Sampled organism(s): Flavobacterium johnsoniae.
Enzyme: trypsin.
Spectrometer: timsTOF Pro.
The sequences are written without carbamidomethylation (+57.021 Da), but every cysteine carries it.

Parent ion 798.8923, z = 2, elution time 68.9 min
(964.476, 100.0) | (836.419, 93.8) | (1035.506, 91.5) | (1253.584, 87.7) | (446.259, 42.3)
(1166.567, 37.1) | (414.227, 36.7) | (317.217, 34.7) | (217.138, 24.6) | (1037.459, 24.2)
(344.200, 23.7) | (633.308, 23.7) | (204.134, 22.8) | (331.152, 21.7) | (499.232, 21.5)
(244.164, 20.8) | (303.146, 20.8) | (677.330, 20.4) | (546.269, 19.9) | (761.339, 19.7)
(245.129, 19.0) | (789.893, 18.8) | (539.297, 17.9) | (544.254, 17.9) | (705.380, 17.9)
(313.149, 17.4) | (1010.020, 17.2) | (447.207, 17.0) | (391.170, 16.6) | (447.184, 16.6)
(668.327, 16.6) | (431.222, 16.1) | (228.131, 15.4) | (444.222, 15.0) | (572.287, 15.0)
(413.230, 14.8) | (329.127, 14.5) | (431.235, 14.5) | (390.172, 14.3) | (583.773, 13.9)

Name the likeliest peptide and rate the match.
MLVSMAGAMSTAEIGK (high)

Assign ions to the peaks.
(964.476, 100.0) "y10" | (836.419, 93.8) "y8" | (1035.506, 91.5) "y11" | (1253.584, 87.7) "y13" | (446.259, 42.3) "y4"
(1166.567, 37.1) "y12" | (414.227, 36.7) "?" | (317.217, 34.7) "y3" | (217.138, 24.6) "a2" | (1037.459, 24.2) "?"
(344.200, 23.7) "b3" | (633.308, 23.7) "b6" | (204.134, 22.8) "y2" | (331.152, 21.7) "?" | (499.232, 21.5) "?"
(244.164, 20.8) "?" | (303.146, 20.8) "?" | (677.330, 20.4) "?" | (546.269, 19.9) "?" | (761.339, 19.7) "?"
(245.129, 19.0) "b2" | (789.893, 18.8) "parent-H2O^2+" | (539.297, 17.9) "?" | (544.254, 17.9) "b5-H2O" | (705.380, 17.9) "y7"
(313.149, 17.4) "?" | (1010.020, 17.2) "?" | (447.207, 17.0) "?" | (391.170, 16.6) "?" | (447.184, 16.6) "?"
(668.327, 16.6) "y14-NH3^2+" | (431.222, 16.1) "?" | (228.131, 15.4) "?" | (444.222, 15.0) "?" | (572.287, 15.0) "?"
(413.230, 14.8) "b4-H2O" | (329.127, 14.5) "?" | (431.235, 14.5) "b4" | (390.172, 14.3) "?" | (583.773, 13.9) "y12^2+"